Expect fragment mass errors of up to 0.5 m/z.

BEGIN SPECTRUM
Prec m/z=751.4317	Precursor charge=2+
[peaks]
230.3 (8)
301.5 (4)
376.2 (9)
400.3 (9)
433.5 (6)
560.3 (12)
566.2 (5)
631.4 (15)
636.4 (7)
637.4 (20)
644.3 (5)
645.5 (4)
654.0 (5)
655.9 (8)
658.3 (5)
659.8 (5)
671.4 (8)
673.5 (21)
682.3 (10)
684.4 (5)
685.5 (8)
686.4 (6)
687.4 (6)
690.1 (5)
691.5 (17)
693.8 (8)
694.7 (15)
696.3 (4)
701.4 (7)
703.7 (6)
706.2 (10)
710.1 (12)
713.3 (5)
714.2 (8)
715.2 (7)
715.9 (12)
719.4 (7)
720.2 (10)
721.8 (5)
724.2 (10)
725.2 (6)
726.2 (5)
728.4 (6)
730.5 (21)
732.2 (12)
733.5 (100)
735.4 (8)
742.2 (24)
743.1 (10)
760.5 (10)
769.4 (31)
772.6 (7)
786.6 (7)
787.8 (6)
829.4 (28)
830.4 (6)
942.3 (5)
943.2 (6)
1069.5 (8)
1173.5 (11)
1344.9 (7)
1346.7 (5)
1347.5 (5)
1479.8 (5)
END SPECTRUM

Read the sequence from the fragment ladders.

From precursor m/z 751.4317 and charge 2+, the neutral mass comes to 1500.849 Da.

y series, read from the C-terminus, beginning at water plus a proton (19.018):
y1 376.2: +357.2 = K(+229.16)
y2 433.5: +57.3 = G
y 772.6: +339.1 = an unassigned stretch
y 829.4: +56.8 = G
y 1173.5: +344.1 = an unassigned stretch
What remains between the final y ion and the whole peptide (MH+)? 328.4 = V with the terminal +229.16

b series (read from the N-terminus; start 1.007, a proton):
b2 400.3: +399.3 = a gap consistent with A + V, or G + L/I, after taking off the terminal +229.16
b3 560.3: +160.0 = C(+57.02)
b4 673.5: +113.2 = L/I
b5 730.5: +57.0 = G
b 1069.5: +339.0 = an unassigned stretch
Last b ion to whole peptide (MH+, less water): 414.3 = a gap consistent with G + K(+229.16)

b 400.3 plus y 1173.5 differs from the neutral mass plus two protons by 70.9 = A

The steps fix [TMT6plex]-VAC[Carbamidomethyl]LG(339.0 Da)GK[TMT6plex], where a mass stands for residues that they leave open. Read L as L or I.

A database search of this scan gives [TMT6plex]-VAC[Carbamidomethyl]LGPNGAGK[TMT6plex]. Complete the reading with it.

The gap of 339.0 is PNGA, calculated 339.154.
Its calculated mass is 1500.849 Da, and the precursor gives 1500.849.

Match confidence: 0.99
Labelled peaks: 829.4 -> y7, 742.2 -> prec-H2O^2, 730.5 -> b5, 673.5 -> b4, 560.3 -> b3, 1173.5 -> y10, 376.2 -> y1, 400.3 -> b2, 1069.5 -> b9, 772.6 -> y6, 433.5 -> y2, 830.4 -> y7 iso1, 658.3 -> y5-NH3, 301.5 -> a1